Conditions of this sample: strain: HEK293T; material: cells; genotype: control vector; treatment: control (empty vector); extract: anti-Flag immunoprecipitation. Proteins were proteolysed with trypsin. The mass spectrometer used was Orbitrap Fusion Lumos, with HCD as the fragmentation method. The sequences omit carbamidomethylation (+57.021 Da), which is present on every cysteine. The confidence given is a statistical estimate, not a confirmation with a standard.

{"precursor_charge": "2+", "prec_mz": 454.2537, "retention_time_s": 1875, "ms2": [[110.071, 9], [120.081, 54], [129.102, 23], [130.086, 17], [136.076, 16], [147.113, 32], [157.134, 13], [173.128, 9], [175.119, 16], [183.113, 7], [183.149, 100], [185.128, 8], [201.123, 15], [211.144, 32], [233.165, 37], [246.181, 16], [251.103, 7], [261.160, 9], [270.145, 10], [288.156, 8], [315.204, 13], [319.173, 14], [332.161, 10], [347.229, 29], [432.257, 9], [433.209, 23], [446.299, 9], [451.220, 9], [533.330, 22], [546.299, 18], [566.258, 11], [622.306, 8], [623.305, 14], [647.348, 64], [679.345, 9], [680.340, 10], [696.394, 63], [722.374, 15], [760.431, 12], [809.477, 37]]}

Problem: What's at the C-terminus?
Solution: Arginine, R.

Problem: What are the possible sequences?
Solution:
1. FITAASAAR - 0.90
2. FLTWVNK - 0.10
More than one sequence is compatible with the scan.

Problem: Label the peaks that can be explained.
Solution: immonium F = 120.081, y1 = 175.119, a2 = 233.165, b2 = 261.160, y6 = 546.299, y7 = 647.348, y8 = 760.431
Probable second peptide in the scan: PLYSVTVK/2 at m/z 453.77, with y1 = 147.113, b2 = 211.144, y2 = 246.181, y3 = 347.229, y4 = 446.299, y5 = 533.330, y6 = 696.394, y7 = 809.477